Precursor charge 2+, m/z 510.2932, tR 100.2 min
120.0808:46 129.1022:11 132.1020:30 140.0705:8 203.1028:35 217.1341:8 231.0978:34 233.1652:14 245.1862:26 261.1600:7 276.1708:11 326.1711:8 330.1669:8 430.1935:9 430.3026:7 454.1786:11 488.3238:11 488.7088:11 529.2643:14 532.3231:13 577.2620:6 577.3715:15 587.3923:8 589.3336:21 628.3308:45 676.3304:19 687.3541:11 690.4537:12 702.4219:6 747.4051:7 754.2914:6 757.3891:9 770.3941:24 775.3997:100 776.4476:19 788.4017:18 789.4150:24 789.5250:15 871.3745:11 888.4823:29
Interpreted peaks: 120.0808 F immonium; 132.1020 y1; 233.1652 int(FL-28); 245.1862 y2; 261.1600 int(FL); 430.1935 b4; 529.2643 b5; 628.3308 b6; 747.4051 a7; 757.3891 b7-18; 775.3997 b7; 888.4823 b8
Interpretation: GEKDVVFLL
Confidence: secure, 99%
Modified residues: none | Molecular formula: C48H78N10O14 | Theoretical neutral mass: 1018.5699 Da | Order taken from the database: G1-D4
Probable co-eluting peptide: TEVIFKVAL (2+), giving 231.0978 b2; 330.1669 b3; 430.3026 y4; 577.3715 y5; 690.4537 y6; 789.5250 y7

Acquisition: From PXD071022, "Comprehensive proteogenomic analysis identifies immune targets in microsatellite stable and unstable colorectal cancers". Organism(s): Homo sapiens. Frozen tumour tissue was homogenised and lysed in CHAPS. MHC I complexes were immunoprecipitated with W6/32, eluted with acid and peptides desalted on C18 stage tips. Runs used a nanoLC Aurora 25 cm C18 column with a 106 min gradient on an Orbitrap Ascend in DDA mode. Conditions of this sample: material: primary tumor tissue (large intestine); clinical group: colorectal adenocarcinoma; extract: HLA class I peptides (W6/32 immunoprecipitation). Enzyme: none (no digestion step). Acquisition instrument: Orbitrap Ascend.